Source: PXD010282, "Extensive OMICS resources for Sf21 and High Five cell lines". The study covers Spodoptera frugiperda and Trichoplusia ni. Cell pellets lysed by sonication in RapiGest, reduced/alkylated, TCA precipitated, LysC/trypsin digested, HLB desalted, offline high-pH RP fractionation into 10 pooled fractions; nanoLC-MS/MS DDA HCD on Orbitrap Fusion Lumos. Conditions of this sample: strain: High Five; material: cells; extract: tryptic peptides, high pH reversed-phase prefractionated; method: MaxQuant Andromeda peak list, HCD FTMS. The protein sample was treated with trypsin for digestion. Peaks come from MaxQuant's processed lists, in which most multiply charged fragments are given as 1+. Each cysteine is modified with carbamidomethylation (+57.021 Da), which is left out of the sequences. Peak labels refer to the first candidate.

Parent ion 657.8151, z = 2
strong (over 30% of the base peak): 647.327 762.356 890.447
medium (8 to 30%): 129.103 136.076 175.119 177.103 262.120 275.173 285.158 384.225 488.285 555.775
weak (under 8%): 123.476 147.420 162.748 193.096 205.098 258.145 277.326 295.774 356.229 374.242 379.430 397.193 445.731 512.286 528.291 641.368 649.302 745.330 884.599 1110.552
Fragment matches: {"y_6": 762.36, "y_5": 647.33, "y_7": 890.45, "a_2": 177.10, "immonium Y": 136.08, "b_3": 262.12, "y_1": 175.12, "y_9++": 555.78, "b_2": 205.10, "y_7++": 445.73, "precursor-NH3++": 649.30, "y_9": 1110.55, "y_6-NH3": 745.33}
Top hit: GFGYKN(deam)STFHR
P(correct): 98%
Modified residues: deamidation on N6 | Formula: C60H83N17O17 | Precursor mass error: +0.3 ppm | Explained intensity: 61% | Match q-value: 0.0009 | Protein match: Peptidyl-prolyl cis-trans isomerase (LOC113500627, A0A7E5WAQ5) | Position in protein: 45-55 | Measured neutral mass: 1313.616 Da | Order not fixed by the main ion series: G1-F2, S7-H10